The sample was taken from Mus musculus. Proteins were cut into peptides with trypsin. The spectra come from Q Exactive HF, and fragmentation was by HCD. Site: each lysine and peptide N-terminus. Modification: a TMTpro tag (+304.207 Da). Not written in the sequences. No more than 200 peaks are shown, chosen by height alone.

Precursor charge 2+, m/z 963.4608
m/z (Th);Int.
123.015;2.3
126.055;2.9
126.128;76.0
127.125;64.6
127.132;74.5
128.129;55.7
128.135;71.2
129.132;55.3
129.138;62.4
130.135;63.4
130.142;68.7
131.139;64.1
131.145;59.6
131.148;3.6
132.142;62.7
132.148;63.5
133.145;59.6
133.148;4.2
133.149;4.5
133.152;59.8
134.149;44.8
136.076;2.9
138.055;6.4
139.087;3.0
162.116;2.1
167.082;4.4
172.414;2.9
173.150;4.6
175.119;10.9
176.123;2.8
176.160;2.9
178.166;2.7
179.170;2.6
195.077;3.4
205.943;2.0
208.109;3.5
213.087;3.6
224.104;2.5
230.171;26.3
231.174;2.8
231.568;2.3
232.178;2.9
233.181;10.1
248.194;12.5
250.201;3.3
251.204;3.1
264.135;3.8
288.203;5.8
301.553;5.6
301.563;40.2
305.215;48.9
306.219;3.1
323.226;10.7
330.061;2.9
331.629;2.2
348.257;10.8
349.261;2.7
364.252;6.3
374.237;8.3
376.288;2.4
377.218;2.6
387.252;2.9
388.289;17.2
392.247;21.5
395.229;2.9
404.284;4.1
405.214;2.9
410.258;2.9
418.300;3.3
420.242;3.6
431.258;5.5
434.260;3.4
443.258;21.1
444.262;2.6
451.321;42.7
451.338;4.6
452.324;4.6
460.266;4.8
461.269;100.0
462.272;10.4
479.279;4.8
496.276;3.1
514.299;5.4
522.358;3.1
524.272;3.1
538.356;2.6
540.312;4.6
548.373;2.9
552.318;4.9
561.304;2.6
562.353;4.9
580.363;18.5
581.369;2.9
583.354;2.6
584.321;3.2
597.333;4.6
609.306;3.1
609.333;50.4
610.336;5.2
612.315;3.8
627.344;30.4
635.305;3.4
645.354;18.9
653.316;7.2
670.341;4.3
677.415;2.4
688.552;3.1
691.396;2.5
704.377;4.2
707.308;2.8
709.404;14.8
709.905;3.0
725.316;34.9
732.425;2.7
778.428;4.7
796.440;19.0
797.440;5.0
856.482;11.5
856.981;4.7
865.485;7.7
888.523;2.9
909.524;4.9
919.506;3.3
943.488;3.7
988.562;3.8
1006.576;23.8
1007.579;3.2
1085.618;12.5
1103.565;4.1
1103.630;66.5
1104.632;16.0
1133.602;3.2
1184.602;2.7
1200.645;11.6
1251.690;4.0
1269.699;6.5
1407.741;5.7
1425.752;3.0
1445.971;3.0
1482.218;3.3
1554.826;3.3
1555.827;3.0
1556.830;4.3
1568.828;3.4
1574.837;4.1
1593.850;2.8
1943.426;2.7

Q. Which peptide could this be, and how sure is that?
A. SS[Phospho]PS[Phospho]PPLSEEK (high)

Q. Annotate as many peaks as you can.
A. y1 +K at 451.321; y2 +E at 580.363; y3 +E at 709.404; y4 +S at 796.440; y5 +L at 909.524; y6 +P at 1006.576; y7 +P at 1103.630; y7++ at 552.318; b1 +S at 392.247; y2-H2O at 562.353; y3-H2O at 691.396; y4-H2O at 778.428; y6-H2O at 988.562; y7-H2O at 1085.618; y9-H3PO4 at 1269.699; b2-H3PO4 at 461.269; b4-H3PO4 at 725.316; a1 at 364.252; int. PPLS at 395.229; int. PPLSE at 524.272; int. PPLSEE at 653.316; tag ion at 305.215; tag reporter at 126.128; tag reporter at 127.125; tag reporter at 127.132; tag reporter at 128.129; tag reporter at 128.135; tag reporter at 129.132; tag reporter at 129.138; tag reporter at 130.135; tag reporter at 130.142; tag reporter at 131.139; tag reporter at 131.145; tag reporter at 131.148; tag reporter at 132.142; tag reporter at 132.148; tag reporter at 133.145; tag reporter at 133.148; tag reporter at 133.149; tag reporter at 133.152; tag reporter at 134.149; tag ion isotope at 306.219; y1 isotope at 452.324; b2-H3PO4 isotope at 462.272; y2 isotope at 581.369; y4 isotope at 797.440; y6 isotope at 1007.579; y7 isotope at 1104.632

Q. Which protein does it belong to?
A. Sorting nexin-11 (Snx11, Q91WL6), residues 191 to 201.

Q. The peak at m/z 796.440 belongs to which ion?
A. The peak at m/z 796.440 comes from y4, that is, the last 4 residues (SEEK), charge 1+.